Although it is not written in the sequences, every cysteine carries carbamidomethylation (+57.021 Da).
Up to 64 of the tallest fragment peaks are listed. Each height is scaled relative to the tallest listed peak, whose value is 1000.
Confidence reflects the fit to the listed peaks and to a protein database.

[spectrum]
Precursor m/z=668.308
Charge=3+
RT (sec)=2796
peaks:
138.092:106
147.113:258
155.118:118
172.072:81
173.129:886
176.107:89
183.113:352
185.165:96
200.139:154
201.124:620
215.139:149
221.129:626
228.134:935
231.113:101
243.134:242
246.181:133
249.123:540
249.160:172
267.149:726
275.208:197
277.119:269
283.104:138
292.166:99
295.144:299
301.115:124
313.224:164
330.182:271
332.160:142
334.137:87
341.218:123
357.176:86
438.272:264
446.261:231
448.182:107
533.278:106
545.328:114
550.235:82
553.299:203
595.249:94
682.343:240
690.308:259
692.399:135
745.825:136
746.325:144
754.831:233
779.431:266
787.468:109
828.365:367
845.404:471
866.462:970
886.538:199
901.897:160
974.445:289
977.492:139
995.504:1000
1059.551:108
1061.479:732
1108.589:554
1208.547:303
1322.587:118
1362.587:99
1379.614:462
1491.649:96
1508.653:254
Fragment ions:
147.113: y1+
172.072: int(GN)
173.129: a2+
183.113: b2-H2O+
201.124: b2+
221.129: int(TF-CO)
231.113: int(TF-H2O)
249.123: int(TF)
267.149: int(FF-CO)
275.208: y2+
277.119: int(FE)
283.104: int(EGN-H2O)
292.166: int(YK)
295.144: int(FF)
301.115: int(EGN)
330.182: b3-H2O+
334.137: int(FEG)
438.272: y3+
448.182: int(FEGN)
553.299: y4+
682.343: y5+
690.308: y11++
745.825: y12-H2O++
746.325: y12-NH3++
754.831: y12++
828.365: y13++
845.404: y6+
901.897: y14++
974.445: y7+
1061.479: y8+
1208.547: y9+
1322.587: y10+
1362.587: y11-NH3+
1379.614: y11+
1508.653: y12+
Matches:
- VTFFEGNFSEYEDYKK [0.99]
PTMs: none
Calculated monoisotopic mass: 2001.8996 Da
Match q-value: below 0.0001
Protein: Energy-dependent translational throttle protein EttA (ettA, A0A6L9JRA0)
Residues whose order the peaks leave open: V1-T2
Probably co-isolated: AGVLESSFVAEVK [z=2] - b3+ 228.134, y2+ 246.181, b4+ 341.218, y4+ 446.261, y5+ 545.328, y6+ 692.399, y7+ 779.431, y8+ 866.462, y9+ 995.504, y10+ 1108.589

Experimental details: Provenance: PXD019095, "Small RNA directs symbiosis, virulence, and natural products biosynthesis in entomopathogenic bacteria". Species sampled: Photorhabdus laumondii. Protease for the digest: trypsin. What were the spectra measured on? Q Exactive.